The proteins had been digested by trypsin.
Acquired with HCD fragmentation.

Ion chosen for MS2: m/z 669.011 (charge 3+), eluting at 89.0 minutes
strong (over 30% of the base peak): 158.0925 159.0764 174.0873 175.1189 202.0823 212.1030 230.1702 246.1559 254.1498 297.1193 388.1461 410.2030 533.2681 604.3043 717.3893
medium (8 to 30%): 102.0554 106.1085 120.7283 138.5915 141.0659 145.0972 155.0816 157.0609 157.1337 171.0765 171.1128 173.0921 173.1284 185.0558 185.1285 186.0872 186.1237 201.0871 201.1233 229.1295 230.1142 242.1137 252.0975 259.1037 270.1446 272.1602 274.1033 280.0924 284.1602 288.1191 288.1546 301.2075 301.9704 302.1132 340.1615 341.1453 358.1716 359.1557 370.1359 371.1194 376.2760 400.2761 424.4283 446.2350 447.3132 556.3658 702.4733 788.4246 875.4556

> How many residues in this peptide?
Peptide length = 21 residues.

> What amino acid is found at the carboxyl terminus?
R, arginine.

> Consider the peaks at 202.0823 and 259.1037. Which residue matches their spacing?
Spacing 57.0214 -> glycine (G), residue mass 57.0215.

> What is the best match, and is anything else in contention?
NSGEISTVVATASALASAEAR
Est. probability: 99%

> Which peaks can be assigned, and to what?
  175.1189 y1
  246.1559 y2
  446.2350 y4
  533.2681 y5
  604.3043 y6
  717.3893 y7
  788.4246 y8
  875.4556 y9
  202.0823 b2
  259.1037 b3
  388.1461 b4
  158.0925 y1-NH3
  229.1295 y2-NH3
  358.1716 y3-NH3
  185.0558 b2-NH3
  370.1359 b4-H2O
  371.1194 b4-NH3
  174.0873 a2
  141.0659 int AS-H2O
  145.0972 int AT-CO
  155.0816 int AT-H2O
  157.1337 int AL-CO
  159.0764 int AS
  171.1128 int VA
  173.0921 int AT
  173.1284 int IS-CO
  185.1285 int AL
  201.0871 int AE
  201.1233 int IS
  212.1030 int ASA-H2O
  230.1142 int ASA
  254.1498 int VAT-H2O
  270.1446 int STV-H2O
  272.1602 int VAT
  274.1033 int SGE
  288.1191 int SAE
  288.1546 int STV
  359.1557 int ASAE
  102.0554 imm E

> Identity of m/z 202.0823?
You are looking at b2 at m/z 202.0823, which corresponds to the first 2 residues (NS), charge 1+.

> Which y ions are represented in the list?
y1, y2, y4, y5, y6, y7, y8 and y9.

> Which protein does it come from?
Protein suppressor of variegation 3-7 (Su(var)3-7, P20193), residues 782 to 802 (other genes whose proteins hold it: 1).